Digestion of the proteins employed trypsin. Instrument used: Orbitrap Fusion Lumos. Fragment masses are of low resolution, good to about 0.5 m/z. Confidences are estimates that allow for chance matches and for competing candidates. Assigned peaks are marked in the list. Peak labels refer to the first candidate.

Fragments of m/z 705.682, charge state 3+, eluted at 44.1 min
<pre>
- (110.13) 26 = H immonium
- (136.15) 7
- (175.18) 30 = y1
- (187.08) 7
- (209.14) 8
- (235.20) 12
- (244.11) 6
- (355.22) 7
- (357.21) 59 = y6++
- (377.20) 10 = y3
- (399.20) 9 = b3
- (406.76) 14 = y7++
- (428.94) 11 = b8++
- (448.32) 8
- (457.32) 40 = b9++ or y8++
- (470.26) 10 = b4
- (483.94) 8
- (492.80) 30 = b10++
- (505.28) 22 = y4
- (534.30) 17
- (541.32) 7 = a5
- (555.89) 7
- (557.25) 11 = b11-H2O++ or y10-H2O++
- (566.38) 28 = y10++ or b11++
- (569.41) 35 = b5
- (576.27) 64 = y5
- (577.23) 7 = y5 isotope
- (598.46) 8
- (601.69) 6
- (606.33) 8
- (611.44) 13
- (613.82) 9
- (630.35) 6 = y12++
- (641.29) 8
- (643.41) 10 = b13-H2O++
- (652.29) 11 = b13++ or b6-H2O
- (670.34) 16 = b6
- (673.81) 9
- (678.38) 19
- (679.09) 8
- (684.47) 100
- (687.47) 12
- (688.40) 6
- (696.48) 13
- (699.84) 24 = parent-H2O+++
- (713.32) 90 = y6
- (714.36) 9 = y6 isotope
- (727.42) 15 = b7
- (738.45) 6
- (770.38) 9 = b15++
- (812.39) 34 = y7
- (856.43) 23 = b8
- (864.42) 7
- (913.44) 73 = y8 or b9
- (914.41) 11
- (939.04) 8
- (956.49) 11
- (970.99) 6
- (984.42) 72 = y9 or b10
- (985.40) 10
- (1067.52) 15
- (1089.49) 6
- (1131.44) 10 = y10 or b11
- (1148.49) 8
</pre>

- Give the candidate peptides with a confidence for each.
  1) RIEAVTGEGAM[+15.9949]ATVHAQSDR (confidence 0.99)